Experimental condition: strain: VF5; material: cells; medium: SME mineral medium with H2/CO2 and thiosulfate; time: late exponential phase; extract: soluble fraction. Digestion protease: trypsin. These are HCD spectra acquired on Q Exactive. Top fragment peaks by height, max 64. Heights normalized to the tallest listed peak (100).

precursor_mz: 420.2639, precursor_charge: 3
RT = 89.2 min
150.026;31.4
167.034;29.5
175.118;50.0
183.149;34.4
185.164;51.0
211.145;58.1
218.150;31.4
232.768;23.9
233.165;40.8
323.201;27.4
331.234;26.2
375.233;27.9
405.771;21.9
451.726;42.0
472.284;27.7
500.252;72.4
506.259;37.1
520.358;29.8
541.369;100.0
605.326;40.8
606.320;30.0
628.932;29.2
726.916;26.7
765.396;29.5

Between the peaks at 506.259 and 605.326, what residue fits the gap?
A gap of 99.067 fits valine (V), residue mass 99.068.

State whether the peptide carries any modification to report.
Modifications to report: none.

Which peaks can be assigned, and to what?
m/z 218.150: y2
m/z 331.234: y3
m/z 506.259: b4
m/z 541.369: y5
m/z 605.326: b5

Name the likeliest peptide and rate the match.
  VYKDVLPLIAK: very high